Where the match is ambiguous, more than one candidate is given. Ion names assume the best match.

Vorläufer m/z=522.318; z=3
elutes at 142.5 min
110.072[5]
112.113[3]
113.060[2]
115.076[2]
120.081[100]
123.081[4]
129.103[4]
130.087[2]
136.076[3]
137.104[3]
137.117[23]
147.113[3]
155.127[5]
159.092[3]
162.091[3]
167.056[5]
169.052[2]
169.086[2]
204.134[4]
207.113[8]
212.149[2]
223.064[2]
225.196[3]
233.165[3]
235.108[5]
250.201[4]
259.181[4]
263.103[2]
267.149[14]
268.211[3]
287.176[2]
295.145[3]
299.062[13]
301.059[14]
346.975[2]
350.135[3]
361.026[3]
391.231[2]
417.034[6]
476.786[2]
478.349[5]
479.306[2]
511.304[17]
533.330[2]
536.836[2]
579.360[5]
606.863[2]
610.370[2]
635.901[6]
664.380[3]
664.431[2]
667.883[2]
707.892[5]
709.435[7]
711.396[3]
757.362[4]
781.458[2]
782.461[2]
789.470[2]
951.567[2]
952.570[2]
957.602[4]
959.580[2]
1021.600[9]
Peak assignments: {"120.08": "F immonium", "137.12": "y1-H2O", "155.13": "y1", "159.09": "W immonium", "250.20": "y2-H2O", "267.15": "a2", "268.21": "y2", "295.15": "b2", "478.35": "y4", "479.31": "y8-CH4SO^2", "511.30": "y8^2", "579.36": "y9^2", "635.90": "y10^2", "664.43": "y5", "709.44": "y11^2", "957.60": "y8-CH4SO", "1021.60": "y8"}
Peptide candidates:
1) FFLK[+8.0142]PM[+15.9949]IWPLLK[+8.0142] (0.98)
Modified residues: a heavy SILAC label on K4, oxidation on M6 and a heavy SILAC label on K12 | Measured neutral mass: 1563.932 Da | Residues the ladder does not order: P5-I7, P9-L10

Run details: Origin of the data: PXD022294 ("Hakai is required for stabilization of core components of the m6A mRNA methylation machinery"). Sample species: Drosophila melanogaster. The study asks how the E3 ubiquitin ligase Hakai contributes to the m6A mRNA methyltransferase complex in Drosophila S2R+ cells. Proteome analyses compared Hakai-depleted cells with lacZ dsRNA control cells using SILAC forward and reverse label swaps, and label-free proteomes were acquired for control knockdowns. Conditions of this sample: strain: S2R+; material: cells; silac mix: Hakai knockdown (heavy) vs lacZ control knockdown (light), forward. Digestion of the proteins employed trypsin. Tandem mass spectra were obtained on Q Exactive Plus by means of HCD fragmentation.